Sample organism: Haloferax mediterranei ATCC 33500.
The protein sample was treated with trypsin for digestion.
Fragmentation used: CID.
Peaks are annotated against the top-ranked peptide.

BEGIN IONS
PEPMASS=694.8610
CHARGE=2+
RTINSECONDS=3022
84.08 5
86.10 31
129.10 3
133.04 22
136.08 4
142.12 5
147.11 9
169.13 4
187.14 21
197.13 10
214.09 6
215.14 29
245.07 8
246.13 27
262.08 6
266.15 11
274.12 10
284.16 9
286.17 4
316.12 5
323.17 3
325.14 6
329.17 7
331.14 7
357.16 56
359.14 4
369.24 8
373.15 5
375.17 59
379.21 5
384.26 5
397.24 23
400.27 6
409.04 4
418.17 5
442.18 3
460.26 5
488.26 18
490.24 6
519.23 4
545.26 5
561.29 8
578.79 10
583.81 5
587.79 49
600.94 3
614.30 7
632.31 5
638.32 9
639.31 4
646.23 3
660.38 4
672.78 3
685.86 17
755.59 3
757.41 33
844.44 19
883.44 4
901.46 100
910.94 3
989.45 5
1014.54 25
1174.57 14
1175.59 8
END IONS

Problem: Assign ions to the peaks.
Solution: 84.08 (immonium K-NH3) | 86.10 (immonium L/I) | 133.04 (immonium C(cam)) | 147.11 (y1) | 187.14 (a2) | 197.13 (b2-H2O) | 215.14 (b2) | 246.13 (int C(cam)I-CO) | 262.08 (int TC(cam)) | 274.12 (int C(cam)I) | 331.14 (int C(cam)IG) | 357.16 (b3-H2O) | 375.17 (b3) | 379.21 (y7²⁺) | 418.17 (int C(cam)IGS) | 460.26 (a4) | 488.26 (b4) | 545.26 (b5) | 561.29 (y5) | 578.79 (y11-H2O²⁺) | 587.79 (y11²⁺) | 614.30 (b6-H2O) | 632.31 (b6) | 638.32 (y12²⁺) | 685.86 (precursor-H2O²⁺) | 757.41 (y7) | 844.44 (y8) | 883.44 (y9-H2O) | 901.46 (y9) | 1014.54 (y10) | 1174.57 (y11)

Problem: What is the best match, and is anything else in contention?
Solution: LTC(cam)IGSPVADEVK - secure

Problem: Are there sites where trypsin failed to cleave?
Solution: Missed cleavages: none.

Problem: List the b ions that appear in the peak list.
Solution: b2, b3, b4, b5 and b6.

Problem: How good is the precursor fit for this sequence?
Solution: Calculated m/z: 694.8581; error: +4.1 ppm.

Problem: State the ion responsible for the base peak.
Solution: The annotation at m/z 901.46 is y9, which stands for the last 9 residues (GSPVADEVK), charge 1+.